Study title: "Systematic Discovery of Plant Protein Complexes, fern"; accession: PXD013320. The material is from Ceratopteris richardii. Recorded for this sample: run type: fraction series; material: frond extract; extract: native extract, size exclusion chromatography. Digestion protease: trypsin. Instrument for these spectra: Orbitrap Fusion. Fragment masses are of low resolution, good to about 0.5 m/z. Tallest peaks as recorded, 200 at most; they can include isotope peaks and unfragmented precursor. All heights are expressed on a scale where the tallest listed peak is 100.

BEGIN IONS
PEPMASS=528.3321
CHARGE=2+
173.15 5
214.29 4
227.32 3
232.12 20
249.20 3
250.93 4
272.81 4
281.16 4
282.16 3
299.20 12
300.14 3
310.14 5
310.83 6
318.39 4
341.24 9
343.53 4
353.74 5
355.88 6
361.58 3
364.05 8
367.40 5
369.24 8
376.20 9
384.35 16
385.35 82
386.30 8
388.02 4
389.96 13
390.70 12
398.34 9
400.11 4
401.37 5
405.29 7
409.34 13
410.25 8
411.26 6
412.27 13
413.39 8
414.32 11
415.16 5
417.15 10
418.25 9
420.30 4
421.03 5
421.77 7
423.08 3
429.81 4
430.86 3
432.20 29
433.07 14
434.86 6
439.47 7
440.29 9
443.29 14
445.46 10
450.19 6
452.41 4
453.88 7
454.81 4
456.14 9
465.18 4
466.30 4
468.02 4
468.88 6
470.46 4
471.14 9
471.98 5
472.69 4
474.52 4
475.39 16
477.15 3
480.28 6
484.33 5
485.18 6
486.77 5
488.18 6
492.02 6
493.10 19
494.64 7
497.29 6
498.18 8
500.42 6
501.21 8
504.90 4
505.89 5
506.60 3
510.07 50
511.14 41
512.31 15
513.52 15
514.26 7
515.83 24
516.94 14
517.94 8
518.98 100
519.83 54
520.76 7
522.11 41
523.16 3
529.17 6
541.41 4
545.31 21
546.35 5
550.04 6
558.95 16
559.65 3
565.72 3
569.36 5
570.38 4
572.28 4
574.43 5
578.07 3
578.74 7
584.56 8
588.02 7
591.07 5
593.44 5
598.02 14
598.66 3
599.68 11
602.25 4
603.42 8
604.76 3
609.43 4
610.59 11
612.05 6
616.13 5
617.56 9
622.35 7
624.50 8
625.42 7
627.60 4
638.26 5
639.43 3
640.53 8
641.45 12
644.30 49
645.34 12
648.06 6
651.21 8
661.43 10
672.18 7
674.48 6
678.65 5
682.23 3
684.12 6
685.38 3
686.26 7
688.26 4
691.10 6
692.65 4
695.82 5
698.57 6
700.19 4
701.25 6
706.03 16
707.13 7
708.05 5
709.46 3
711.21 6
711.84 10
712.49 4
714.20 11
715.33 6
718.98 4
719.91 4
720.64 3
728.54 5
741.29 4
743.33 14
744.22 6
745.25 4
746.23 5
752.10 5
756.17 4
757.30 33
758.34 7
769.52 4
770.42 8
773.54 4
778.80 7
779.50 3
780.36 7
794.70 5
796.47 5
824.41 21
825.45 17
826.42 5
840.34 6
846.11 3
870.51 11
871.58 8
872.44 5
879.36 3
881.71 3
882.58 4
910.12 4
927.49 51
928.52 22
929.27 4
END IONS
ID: KGIIVLAEGR, near certain, 99%
PTMs: none
Formula: C47H86N14O13
Theoretical neutral mass: 1054.6499 Da
Mass error: -0.2 ppm
Matched intensity: 22%
Bond coverage: 7 of 9
Species: Ceratopteris richardii
Observed mass: 1054.650 Da
Ion assignments: 518.98 = p-H2O++, 927.49 = y9+, 644.30 = y6+, 757.30 = y7+, 432.20 = y4+, 928.52 = y9+ 13C, 545.31 = y5+, 824.41 = b8+, 232.12 = y2+, 412.27 = b4+, 299.20 = b3+, 645.34 = y6+ 13C, 870.51 = y8+, 758.34 = y7+ 13C, 546.35 = y5+ 13C, 281.16 = b3-H2O+